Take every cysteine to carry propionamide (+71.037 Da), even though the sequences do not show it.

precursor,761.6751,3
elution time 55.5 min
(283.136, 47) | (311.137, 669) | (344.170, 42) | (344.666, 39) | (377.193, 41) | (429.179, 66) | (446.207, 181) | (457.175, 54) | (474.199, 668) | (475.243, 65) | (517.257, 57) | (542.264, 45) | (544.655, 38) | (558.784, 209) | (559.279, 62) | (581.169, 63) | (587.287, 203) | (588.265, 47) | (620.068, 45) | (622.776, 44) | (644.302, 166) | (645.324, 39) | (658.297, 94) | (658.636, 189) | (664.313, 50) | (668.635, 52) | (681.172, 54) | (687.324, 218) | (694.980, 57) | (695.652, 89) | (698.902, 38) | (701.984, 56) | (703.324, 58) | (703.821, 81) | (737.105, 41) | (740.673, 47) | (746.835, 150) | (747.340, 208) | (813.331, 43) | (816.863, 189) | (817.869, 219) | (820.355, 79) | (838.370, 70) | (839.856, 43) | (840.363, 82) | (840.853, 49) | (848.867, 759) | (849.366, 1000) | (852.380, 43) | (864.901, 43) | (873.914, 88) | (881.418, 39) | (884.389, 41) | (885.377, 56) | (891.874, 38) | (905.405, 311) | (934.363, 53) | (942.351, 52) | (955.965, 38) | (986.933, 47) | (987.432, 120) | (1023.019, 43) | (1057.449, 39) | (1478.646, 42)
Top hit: [Gln->pyro-Glu]-QAQYLGM[Oxidation]SCDGPFKPDHYR 99%
Formula: C100H143N27O31S2 | Mass error: +6.6 ppm | Matched intensity: 74% | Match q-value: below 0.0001 | Neutral mass: 2282.003 Da
Peak annotations:
(283.136, 47) [a3] | (311.137, 669) [b3] | (344.170, 42) [y5²⁺] | (344.666, 39) [?] | (377.193, 41) [?] | (429.179, 66) [?] | (446.207, 181) [a4] | (457.175, 54) [b4-NH3] | (474.199, 668) [b4] | (475.243, 65) [y3] | (517.257, 57) [?] | (542.264, 45) [?] | (544.655, 38) [?] | (558.784, 209) [y9²⁺] | (559.279, 62) [?] | (581.169, 63) [?] | (587.287, 203) [b5] | (588.265, 47) [?] | (620.068, 45) [?] | (622.776, 44) [?] | (644.302, 166) [b6] | (645.324, 39) [?] | (658.297, 94) [y16³⁺] | (658.636, 189) [y16³⁺+i] | (664.313, 50) [?] | (668.635, 52) [?] | (681.172, 54) [?] | (687.324, 218) [y5] | (694.980, 57) [?] | (695.652, 89) [?] | (698.902, 38) [?] | (701.984, 56) [?] | (703.324, 58) [y11²⁺] | (703.821, 81) [y11²⁺+i] | (737.105, 41) [?] | (740.673, 47) [?] | (746.835, 150) [y12²⁺] | (747.340, 208) [y12²⁺+i] | (813.331, 43) [?] | (816.863, 189) [y14-CH4SO²⁺] | (817.869, 219) [?] | (820.355, 79) [y13²⁺] | (838.370, 70) [b15-H2O²⁺] | (839.856, 43) [y14-H2O²⁺] | (840.363, 82) [y14-NH3²⁺] | (840.853, 49) [?] | (848.867, 759) [y14²⁺] | (849.366, 1000) [y14²⁺+i] | (852.380, 43) [?] | (864.901, 43) [?] | (873.914, 88) [?] | (881.418, 39) [?] | (884.389, 41) [?] | (885.377, 56) [?] | (891.874, 38) [?] | (905.405, 311) [y15²⁺] | (934.363, 53) [?] | (942.351, 52) [?] | (955.965, 38) [?] | (986.933, 47) [y16²⁺] | (987.432, 120) [?] | (1023.019, 43) [?] | (1057.449, 39) [?] | (1478.646, 42) [?]

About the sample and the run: The sample under study is from Homo sapiens. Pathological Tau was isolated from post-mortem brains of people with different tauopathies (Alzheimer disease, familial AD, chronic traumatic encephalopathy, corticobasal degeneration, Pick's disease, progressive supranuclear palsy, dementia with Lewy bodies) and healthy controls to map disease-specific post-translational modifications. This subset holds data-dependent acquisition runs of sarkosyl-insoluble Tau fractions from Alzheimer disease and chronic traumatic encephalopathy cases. Sample details: material: cerebral cortex; clinical group: chronic traumatic encephalopathy; extract: sarkosyl-insoluble fraction. Proteins were digested with trypsin. MS/MS acquired on timsTOF Pro.